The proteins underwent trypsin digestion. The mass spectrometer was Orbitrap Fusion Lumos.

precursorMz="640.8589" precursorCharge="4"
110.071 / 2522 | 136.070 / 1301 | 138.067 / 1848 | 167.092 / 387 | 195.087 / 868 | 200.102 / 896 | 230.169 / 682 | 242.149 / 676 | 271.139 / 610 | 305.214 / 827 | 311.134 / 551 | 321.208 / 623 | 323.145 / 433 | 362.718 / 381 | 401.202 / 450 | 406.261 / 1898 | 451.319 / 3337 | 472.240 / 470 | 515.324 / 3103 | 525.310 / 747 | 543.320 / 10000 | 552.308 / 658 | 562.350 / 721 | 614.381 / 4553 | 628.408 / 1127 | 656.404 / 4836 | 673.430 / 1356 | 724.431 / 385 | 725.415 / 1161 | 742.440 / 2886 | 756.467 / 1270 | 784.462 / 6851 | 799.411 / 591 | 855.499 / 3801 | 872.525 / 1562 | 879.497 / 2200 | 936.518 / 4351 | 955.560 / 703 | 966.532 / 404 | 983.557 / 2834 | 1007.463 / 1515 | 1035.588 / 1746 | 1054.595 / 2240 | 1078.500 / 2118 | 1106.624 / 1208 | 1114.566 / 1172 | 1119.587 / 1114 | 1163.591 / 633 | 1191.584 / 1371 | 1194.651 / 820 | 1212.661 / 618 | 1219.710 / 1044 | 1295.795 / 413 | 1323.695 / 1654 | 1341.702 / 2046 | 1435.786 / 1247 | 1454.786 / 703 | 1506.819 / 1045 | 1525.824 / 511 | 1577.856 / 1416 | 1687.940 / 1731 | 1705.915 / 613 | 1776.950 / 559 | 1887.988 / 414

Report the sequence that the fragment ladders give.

Precursor m/z 640.8589, charge 4+, neutral mass 2559.406 Da.

Starting from water plus a proton (19.018), the y series reads from the C-terminus:
y1 451.319: +432.301 = K(+304.21)
y2 614.381: +163.062 = Y
y3 742.440: +128.059 = Q
y4 879.497: +137.057 = H
y5 936.518: +57.021 = G
y6 1035.588: +99.070 = V
y7 1106.624: +71.036 = A
y8 1219.710: +113.086 = L/I
y10 1435.786: +216.076 = perhaps C + L/I, or D + T, or E + S (order unknown)
y11 1506.819: +71.033 = A
y12 1577.856: +71.037 = A
y13 1705.915: +128.059 = Q
y14 1776.950: +71.035 = A
From the last y ion to the intact peptide (MH+): 783.46 = a gap that this step does not resolve

Start at 1.007 (a proton) and follow the b series from the N-terminus:
b1 406.261: +405.254 = T with the terminal +304.21
b2 543.320: +137.059 = H
b3 656.404: +113.084 = L/I
b4 784.462: +128.058 = Q
b5 855.499: +71.037 = A
b6 983.557: +128.058 = Q
b7 1054.595: +71.038 = A
b9 1212.661: +158.066 = perhaps A + S, or G + T (order unknown)
b10 1341.702: +129.041 = E
b11 1454.786: +113.084 = L/I
b12 1525.824: +71.038 = A

The complement of y 1435.786 lies 87.03 from b 1212.661: S

For the matched peptide, [+304.2071]-THLQAQAASEIAVGHQYK[+304.2071], the calculated mass is 2559.405 Da. Note that the steps do not separate L from I.

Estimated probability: 99%
Peak identities: Imm-H (110.07), int(GH-CO) (167.09), int(GH) (195.09), int(QA) (200.10), int(LQ) (242.15), int(AQA) (271.14), intact tag (305.21), int(GHQ) (323.15), int(ASEI) (401.20), b1 (406.26), y1 (451.32), a2 (515.32), b2-H2O (525.31), b2 (543.32), y2 (614.38), a3 (628.41), b3 (656.40), y3-H2O (724.43), y3-NH3 (725.42), y3 (742.44), a4 (756.47), b4 (784.46), b5 (855.50), y4 (879.50), y5 (936.52), a6 (955.56), b6-NH3 (966.53), b6 (983.56), y6 (1035.59), b7 (1054.60), y7 (1106.62), b9-H2O (1194.65), b9 (1212.66), y8 (1219.71), b10-H2O (1323.70), b10 (1341.70), y10 (1435.79), b11 (1454.79), y11 (1506.82), b12 (1525.82), y12 (1577.86), y13 (1705.92), y14 (1776.95), y15-NH3 (1887.99)